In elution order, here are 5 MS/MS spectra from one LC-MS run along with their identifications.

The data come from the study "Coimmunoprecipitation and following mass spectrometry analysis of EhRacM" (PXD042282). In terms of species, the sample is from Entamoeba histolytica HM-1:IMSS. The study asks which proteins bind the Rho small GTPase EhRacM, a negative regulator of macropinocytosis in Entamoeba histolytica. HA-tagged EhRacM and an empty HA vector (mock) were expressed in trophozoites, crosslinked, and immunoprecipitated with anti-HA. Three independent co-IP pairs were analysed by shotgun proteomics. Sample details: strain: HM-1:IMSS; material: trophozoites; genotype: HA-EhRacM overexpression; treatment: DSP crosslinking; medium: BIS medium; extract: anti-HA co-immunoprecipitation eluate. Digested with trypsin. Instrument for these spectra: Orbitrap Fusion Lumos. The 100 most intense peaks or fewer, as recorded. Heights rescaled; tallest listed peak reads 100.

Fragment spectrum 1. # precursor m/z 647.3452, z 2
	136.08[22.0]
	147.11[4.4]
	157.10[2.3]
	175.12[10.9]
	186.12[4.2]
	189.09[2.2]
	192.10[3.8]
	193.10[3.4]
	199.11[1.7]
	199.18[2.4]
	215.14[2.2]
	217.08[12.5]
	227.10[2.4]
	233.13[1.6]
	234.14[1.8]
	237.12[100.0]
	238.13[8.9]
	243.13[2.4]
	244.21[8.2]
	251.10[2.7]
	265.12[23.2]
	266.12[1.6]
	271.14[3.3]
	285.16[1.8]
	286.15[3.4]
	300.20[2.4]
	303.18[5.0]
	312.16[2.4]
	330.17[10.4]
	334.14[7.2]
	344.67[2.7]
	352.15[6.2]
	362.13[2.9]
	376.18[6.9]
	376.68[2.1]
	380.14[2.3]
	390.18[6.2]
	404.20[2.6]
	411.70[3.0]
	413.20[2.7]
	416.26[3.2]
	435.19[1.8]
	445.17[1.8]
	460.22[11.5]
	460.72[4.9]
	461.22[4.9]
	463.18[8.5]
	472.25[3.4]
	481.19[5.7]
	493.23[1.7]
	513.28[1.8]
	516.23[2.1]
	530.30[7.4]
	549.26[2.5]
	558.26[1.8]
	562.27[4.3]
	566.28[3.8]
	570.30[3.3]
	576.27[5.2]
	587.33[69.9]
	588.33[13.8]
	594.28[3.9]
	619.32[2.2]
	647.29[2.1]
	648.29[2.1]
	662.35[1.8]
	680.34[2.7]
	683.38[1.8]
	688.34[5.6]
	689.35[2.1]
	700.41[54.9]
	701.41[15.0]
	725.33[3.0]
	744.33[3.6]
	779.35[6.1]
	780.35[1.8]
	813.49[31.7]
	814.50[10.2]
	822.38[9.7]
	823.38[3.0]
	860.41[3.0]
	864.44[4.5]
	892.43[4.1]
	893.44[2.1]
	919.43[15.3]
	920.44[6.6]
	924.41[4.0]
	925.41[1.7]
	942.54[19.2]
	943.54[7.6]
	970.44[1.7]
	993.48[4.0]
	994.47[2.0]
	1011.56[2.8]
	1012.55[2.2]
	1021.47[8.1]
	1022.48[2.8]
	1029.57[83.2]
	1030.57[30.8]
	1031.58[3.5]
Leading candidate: TYSELIGNIQR, 99%
Interpreted peaks:
m/z 136.08: Y immonium
m/z 175.12: y1
m/z 189.09: int SE-CO
m/z 215.14: int EL-CO
m/z 217.08: int SE
m/z 237.12: a2
m/z 238.13: a2 M+1
m/z 243.13: int EL
m/z 251.10: int YS
m/z 265.12: b2
m/z 266.12: b2 M+1
m/z 285.16: int IGN
m/z 286.15: y2-NH3
m/z 303.18: y2
m/z 312.16: int SEL-H2O
m/z 330.17: int SEL
m/z 334.14: b3-H2O
m/z 352.15: b3
m/z 362.13: int YSE-H2O
m/z 380.14: int YSE
m/z 416.26: y3
m/z 463.18: b4-H2O
m/z 481.19: b4
m/z 493.23: int YSEL
m/z 513.28: y4-NH3
m/z 530.30: y4
m/z 566.28: a5
m/z 570.30: y5-NH3
m/z 576.27: b5-H2O
m/z 587.33: y5
m/z 588.33: y5 M+1
m/z 594.28: b5
m/z 683.38: y6-NH3
m/z 700.41: y6
m/z 701.41: y6 M+1
m/z 813.49: y7
m/z 814.50: y7 M+1
m/z 860.41: b8-H2O
m/z 942.54: y8
m/z 943.54: y8 M+1
m/z 1011.56: y9-H2O
m/z 1012.55: y9-NH3
m/z 1029.57: y9
m/z 1030.57: y9 M+1
m/z 1031.58: y9 M+2

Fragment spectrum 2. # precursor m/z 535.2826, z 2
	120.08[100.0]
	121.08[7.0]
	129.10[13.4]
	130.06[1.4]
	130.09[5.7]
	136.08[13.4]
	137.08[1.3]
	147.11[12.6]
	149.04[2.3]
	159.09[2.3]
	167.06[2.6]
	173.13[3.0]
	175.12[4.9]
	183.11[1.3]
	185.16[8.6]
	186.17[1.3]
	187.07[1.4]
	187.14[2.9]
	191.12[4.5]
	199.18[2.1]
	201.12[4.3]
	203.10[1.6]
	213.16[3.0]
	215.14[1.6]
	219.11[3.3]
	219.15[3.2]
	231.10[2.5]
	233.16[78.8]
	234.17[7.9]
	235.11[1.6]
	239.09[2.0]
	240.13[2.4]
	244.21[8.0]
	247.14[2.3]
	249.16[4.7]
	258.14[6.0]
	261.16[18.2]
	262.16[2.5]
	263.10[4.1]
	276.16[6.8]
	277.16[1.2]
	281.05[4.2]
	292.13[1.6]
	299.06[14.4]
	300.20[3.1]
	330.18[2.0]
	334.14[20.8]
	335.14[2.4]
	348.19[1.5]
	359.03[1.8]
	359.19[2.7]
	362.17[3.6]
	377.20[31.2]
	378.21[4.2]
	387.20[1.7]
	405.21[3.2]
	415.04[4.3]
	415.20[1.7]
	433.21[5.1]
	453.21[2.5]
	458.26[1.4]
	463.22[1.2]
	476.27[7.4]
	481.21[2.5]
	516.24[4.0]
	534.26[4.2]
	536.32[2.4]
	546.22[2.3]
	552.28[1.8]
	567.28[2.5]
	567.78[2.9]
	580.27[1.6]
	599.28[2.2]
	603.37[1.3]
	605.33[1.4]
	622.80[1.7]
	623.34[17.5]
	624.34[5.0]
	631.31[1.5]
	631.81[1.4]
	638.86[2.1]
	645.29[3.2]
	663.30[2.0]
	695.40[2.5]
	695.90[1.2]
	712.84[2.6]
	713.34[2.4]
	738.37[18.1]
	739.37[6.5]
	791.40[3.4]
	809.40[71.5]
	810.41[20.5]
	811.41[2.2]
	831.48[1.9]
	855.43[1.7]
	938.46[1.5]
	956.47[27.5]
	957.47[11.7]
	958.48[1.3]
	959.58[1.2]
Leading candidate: LFADFVTEK, 99%
Interpreted peaks:
m/z 120.08: F immonium
m/z 121.08: F immonium M+1
m/z 129.10: y1-H2O
m/z 130.09: y1-NH3
m/z 147.11: y1
m/z 173.13: int VT-CO
m/z 183.11: int VT-H2O
m/z 187.07: int AD
m/z 191.12: int FA-CO
m/z 201.12: int VT
m/z 203.10: int TE-CO
m/z 219.11: int FA
m/z 219.15: int FV-CO
m/z 231.10: int TE
m/z 233.16: a2
m/z 234.17: a2 M+1
m/z 235.11: int DF-CO
m/z 247.14: int FV
m/z 258.14: y2-H2O
m/z 261.16: b2
m/z 262.16: b2 M+1
m/z 263.10: int DF
m/z 276.16: y2
m/z 277.16: y2 M+1
m/z 330.18: int FVT-H2O
m/z 334.14: int FAD
m/z 335.14: int FAD M+1
m/z 348.19: int FVT
m/z 359.19: y3-H2O
m/z 362.17: int DFV
m/z 377.20: y3
m/z 378.21: y3 M+1
m/z 433.21: int ADFV
m/z 458.26: y4-H2O
m/z 463.22: int DFVT
m/z 476.27: y4
m/z 481.21: int FADF
m/z 605.33: y5-H2O
m/z 623.34: y5
m/z 624.34: y5 M+1
m/z 738.37: y6
m/z 739.37: y6 M+1
m/z 791.40: y7-H2O
m/z 809.40: y7
m/z 810.41: y7 M+1
m/z 811.41: y7 M+2
m/z 938.46: y8-H2O
m/z 956.47: y8
m/z 957.47: y8 M+1
m/z 958.48: y8 M+2

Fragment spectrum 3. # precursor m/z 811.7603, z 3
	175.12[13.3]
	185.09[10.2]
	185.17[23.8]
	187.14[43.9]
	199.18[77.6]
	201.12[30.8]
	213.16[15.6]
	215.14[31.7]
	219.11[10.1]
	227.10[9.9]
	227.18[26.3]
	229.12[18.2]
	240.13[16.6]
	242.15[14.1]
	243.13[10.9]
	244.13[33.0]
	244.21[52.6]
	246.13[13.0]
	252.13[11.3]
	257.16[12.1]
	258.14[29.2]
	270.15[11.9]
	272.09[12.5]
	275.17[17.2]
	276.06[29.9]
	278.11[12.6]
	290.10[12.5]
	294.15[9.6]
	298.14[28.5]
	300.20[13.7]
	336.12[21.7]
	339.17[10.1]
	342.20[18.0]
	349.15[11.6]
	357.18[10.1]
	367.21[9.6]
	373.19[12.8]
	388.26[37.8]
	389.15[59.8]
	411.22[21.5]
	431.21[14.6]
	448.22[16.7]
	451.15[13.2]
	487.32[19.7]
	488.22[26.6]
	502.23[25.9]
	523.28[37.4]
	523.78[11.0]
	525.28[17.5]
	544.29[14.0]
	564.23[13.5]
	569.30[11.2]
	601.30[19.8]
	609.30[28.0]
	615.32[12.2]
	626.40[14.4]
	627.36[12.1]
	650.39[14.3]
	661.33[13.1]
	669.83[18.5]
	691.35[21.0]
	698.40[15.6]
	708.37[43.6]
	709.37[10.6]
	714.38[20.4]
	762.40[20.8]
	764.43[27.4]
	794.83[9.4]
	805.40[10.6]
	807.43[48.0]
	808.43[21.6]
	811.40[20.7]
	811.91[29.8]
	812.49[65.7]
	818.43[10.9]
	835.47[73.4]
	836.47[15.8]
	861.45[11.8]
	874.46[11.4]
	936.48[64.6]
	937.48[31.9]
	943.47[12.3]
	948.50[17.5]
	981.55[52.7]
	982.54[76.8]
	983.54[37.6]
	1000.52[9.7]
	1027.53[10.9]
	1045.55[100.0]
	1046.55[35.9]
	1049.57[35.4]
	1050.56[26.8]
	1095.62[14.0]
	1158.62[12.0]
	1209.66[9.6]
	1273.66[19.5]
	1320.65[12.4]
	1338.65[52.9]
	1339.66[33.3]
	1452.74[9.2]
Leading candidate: TLQEHVVELSSDLFANYVIQK, 99%
Interpreted peaks:
m/z 187.14: a2
m/z 215.14: b2
m/z 257.16: y2-H2O
m/z 258.14: y2-NH3
m/z 272.09: int SSD-H2O
m/z 275.17: y2
m/z 290.10: int SSD
m/z 349.15: int ANY
m/z 388.26: y3
m/z 448.22: int ANYV
m/z 487.32: y4
m/z 525.28: b9^2+
m/z 609.30: b5
m/z 650.39: y5
m/z 661.33: b12-NH3^2+
m/z 669.83: b12^2+
m/z 708.37: b6
m/z 709.37: b6 M+1
m/z 764.43: y6
m/z 805.40: y14-NH3^2+
m/z 807.43: b7
m/z 808.43: b7 M+1
m/z 818.43: y7-NH3
m/z 835.47: y7
m/z 836.47: y7 M+1
m/z 936.48: b8
m/z 937.48: b8 M+1
m/z 982.54: y8
m/z 983.54: y8 M+1
m/z 1049.57: b9
m/z 1095.62: y9
m/z 1320.65: b12-H2O
m/z 1338.65: b12
m/z 1339.66: b12 M+1
Likely also present: IIDC[Carbamidomethyl]IVLDGYDLPSVAFLHM[Oxidation]K/3 at m/z 812.42, with b2 227.18, y2 294.15, b3 342.20, y3 431.21, b4 502.23, b5 615.32, b6 714.38, y6 762.40, y8 948.50, y9 1045.55, y11 1273.66

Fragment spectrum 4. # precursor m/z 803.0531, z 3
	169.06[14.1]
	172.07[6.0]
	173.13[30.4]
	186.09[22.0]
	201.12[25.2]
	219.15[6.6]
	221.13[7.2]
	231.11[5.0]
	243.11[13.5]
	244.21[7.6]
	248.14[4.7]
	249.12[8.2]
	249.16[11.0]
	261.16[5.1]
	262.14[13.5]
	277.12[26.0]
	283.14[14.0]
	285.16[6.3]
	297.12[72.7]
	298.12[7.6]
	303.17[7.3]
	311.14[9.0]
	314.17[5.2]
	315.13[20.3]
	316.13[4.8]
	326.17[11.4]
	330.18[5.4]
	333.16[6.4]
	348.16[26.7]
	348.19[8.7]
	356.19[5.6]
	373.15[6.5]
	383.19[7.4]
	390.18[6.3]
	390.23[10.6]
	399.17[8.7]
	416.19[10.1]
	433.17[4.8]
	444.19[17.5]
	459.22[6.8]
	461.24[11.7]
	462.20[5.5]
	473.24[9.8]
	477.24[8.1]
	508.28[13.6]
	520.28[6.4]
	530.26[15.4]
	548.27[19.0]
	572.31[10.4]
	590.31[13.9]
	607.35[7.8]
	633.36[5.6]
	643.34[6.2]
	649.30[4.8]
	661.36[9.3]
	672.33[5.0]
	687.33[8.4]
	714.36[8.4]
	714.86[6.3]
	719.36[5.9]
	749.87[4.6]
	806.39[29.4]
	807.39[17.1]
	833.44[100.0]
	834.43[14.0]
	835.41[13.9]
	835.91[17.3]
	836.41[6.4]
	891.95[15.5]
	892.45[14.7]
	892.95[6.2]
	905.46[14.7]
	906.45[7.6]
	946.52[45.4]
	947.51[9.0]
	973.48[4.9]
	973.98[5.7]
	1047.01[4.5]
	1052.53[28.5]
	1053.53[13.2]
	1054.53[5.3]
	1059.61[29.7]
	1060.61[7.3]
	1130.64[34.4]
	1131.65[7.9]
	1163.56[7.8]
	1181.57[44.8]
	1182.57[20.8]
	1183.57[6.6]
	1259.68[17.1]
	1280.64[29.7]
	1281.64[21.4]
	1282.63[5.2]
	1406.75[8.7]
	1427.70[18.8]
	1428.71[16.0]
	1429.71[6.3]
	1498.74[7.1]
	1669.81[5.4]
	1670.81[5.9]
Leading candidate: EGQFYLGNAFVEFVSEAEKDK, 99%
Interpreted peaks:
m/z 169.06: b2-H2O
m/z 243.11: int GNA
m/z 262.14: y2
m/z 285.16: int LGN
m/z 297.12: b3-H2O
m/z 298.12: b3-H2O M+1
m/z 315.13: b3
m/z 316.13: b3 M+1
m/z 333.16: int GQF
m/z 356.19: int LGNA
m/z 390.18: int GNAF
m/z 390.23: y3
m/z 444.19: b4-H2O
m/z 462.20: b4
m/z 572.31: y5-H2O
m/z 590.31: y5
m/z 714.36: y12^2+
m/z 714.86: y12^2+ M+1
m/z 719.36: y6
m/z 749.87: y13^2+
m/z 806.39: y7
m/z 807.39: y7 M+1
m/z 835.41: y15^2+
m/z 835.91: y15^2+ M+1
m/z 836.41: y15^2+ M+2
m/z 891.95: y16^2+
m/z 892.45: y16^2+ M+1
m/z 892.95: y16^2+ M+2
m/z 905.46: y8
m/z 973.48: y17^2+
m/z 973.98: y17^2+ M+1
m/z 1047.01: y18^2+
m/z 1052.53: y9
m/z 1053.53: y9 M+1
m/z 1054.53: y9 M+2
m/z 1163.56: y10-H2O
m/z 1181.57: y10
m/z 1182.57: y10 M+1
m/z 1183.57: y10 M+2
m/z 1280.64: y11
m/z 1281.64: y11 M+1
m/z 1282.63: y11 M+2
m/z 1427.70: y12
m/z 1428.71: y12 M+1
m/z 1429.71: y12 M+2
m/z 1498.74: y13
m/z 1669.81: y15
m/z 1670.81: y15 M+1
Likely also present: SLFEAIIPEVFVDK/2 at m/z 803.94, with b2 201.12, b4 477.24, y4 508.28, b5 548.27, y5 607.35, b6 661.36, y7 833.44, y8 946.52, y9 1059.61, y10 1130.64, y11 1259.68, y12 1406.75

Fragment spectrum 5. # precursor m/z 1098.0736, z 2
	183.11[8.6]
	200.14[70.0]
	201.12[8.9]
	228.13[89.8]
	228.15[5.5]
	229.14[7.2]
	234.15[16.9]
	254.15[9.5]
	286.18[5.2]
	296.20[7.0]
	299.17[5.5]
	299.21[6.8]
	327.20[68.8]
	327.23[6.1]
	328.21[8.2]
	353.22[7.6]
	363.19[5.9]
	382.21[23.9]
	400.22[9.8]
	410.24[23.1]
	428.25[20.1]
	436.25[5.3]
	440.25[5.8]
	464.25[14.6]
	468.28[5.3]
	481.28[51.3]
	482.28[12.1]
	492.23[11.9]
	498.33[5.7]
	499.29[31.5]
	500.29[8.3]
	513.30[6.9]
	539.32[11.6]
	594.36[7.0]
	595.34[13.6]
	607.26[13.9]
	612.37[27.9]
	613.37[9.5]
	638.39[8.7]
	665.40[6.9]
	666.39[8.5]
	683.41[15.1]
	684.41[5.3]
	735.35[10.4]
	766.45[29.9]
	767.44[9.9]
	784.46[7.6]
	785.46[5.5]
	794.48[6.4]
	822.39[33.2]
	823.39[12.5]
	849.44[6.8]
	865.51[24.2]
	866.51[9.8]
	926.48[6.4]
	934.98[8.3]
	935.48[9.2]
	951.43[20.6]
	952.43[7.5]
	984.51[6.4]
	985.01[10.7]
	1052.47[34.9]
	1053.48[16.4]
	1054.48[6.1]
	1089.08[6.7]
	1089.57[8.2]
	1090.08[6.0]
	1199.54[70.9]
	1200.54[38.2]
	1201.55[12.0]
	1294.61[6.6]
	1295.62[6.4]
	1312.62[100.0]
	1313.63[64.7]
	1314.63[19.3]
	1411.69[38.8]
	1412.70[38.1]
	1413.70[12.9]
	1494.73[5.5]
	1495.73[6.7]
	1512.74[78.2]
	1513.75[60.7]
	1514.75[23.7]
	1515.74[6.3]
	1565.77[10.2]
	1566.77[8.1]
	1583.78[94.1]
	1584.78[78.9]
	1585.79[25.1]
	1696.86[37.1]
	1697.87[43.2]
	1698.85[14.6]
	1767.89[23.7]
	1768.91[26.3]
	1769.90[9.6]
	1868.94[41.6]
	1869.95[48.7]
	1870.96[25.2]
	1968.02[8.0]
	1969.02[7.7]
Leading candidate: NLVTALATVIFTESKDEESK, 99%
Interpreted peaks:
m/z 183.11: int VT-H2O
m/z 200.14: a2
m/z 201.12: int VT
m/z 228.13: b2
m/z 229.14: b2 M+1
m/z 234.15: y2
m/z 286.18: int TAL
m/z 299.21: a3
m/z 327.20: b3
m/z 328.21: b3 M+1
m/z 363.19: y3
m/z 410.24: b4-H2O
m/z 428.25: b4
m/z 481.28: b5-H2O
m/z 482.28: b5-H2O M+1
m/z 492.23: y4
m/z 499.29: b5
m/z 500.29: b5 M+1
m/z 594.36: b6-H2O
m/z 595.34: b6-NH3
m/z 607.26: y5
m/z 612.37: b6
m/z 613.37: b6 M+1
m/z 665.40: b7-H2O
m/z 666.39: b7-NH3
m/z 683.41: b7
m/z 684.41: b7 M+1
m/z 735.35: y6
m/z 766.45: b8-H2O
m/z 767.44: b8-H2O M+1
m/z 784.46: b8
m/z 785.46: b8 M+1
m/z 822.39: y7
m/z 823.39: y7 M+1
m/z 865.51: b9-H2O
m/z 866.51: b9-H2O M+1
m/z 934.98: y17^2+
m/z 935.48: y17^2+ M+1
m/z 951.43: y8
m/z 952.43: y8 M+1
m/z 984.51: y18^2+
m/z 985.01: y18^2+ M+1
m/z 1052.47: y9
m/z 1053.48: y9 M+1
m/z 1054.48: y9 M+2
m/z 1089.08: precursor-H2O^2+
m/z 1199.54: y10
m/z 1200.54: y10 M+1
m/z 1201.55: y10 M+2
m/z 1294.61: y11-H2O
m/z 1295.62: y11-H2O M+1
m/z 1312.62: y11
m/z 1313.63: y11 M+1
m/z 1314.63: y11 M+2
m/z 1411.69: y12
m/z 1412.70: y12 M+1
m/z 1413.70: y12 M+2
m/z 1494.73: y13-H2O
m/z 1495.73: y13-H2O M+1
m/z 1512.74: y13
m/z 1513.75: y13 M+1
m/z 1514.75: y13 M+2
m/z 1565.77: y14-H2O
m/z 1566.77: y14-H2O M+1
m/z 1583.78: y14
m/z 1584.78: y14 M+1
m/z 1585.79: y14 M+2
m/z 1696.86: y15
m/z 1697.87: y15 M+1
m/z 1767.89: y16
m/z 1768.91: y16 M+1
m/z 1769.90: y16 M+2
m/z 1868.94: y17
m/z 1869.95: y17 M+1
m/z 1870.96: y17 M+2
m/z 1968.02: y18
m/z 1969.02: y18 M+1